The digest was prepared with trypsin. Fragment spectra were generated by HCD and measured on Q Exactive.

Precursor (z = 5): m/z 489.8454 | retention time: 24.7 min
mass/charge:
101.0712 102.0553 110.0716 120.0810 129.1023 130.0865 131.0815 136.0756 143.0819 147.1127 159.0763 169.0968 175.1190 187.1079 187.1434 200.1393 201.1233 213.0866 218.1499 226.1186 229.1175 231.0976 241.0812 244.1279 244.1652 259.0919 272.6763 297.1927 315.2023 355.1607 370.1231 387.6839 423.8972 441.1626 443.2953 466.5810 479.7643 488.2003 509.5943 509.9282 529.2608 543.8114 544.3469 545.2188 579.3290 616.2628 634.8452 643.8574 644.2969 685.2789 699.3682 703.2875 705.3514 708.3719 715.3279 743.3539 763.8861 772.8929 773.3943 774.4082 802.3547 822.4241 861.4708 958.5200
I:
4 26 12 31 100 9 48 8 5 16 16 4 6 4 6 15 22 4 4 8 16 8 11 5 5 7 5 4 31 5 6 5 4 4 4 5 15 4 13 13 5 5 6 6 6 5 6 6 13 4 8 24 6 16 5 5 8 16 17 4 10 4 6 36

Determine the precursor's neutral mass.
2444.191 Da, from (m/z − 1.00728) × 5.

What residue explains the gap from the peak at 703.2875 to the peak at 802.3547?
A difference of 99.0672 is observed; it matches valine (V), residue mass 99.0684.

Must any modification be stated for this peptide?
Yes, namely deamidation on N6.

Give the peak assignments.
147.1127 = y1, 218.1499 = y2, 315.2023 = y3, 443.2953 = y4, 544.3469 = y5, 272.6763 = y5(2+), 861.4708 = y8, 958.5200 = y9, 479.7643 = y9(2+), 543.8114 = y10(2+), 579.3290 = y11(2+), 708.3719 = y13(2+), 772.8929 = y14(2+), 822.4241 = y15(2+), 159.0763 = b2, 703.2875 = b7, 802.3547 = b8, 743.3539 = b21(3+), 129.1023 = y1-18, 130.0865 = y1-17, 200.1393 = y2-18, 201.1233 = y2-17, 297.1927 = y3-18, 634.8452 = y12-18(2+), 699.3682 = y13-18(2+), 763.8861 = y14-18(2+), 685.2789 = b7-18, 131.0815 = a2, 169.0968 = internal-PA, 213.0866 = internal-TE-18, 229.1175 = internal-VE, 231.0976 = internal-TE, 241.0812 = internal-EE-18, 244.1279 = internal-DK, 259.0919 = internal-EE, 488.2003 = internal-DKEN[Deamidated], 102.0553 = immonium E, 773.3943 = y14(2+) isotope

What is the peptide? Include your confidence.
SADKEN[Deamidated]GVVEEEAKPSTETKPAK - 95%

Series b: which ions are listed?
b2, b7, b8 and b21.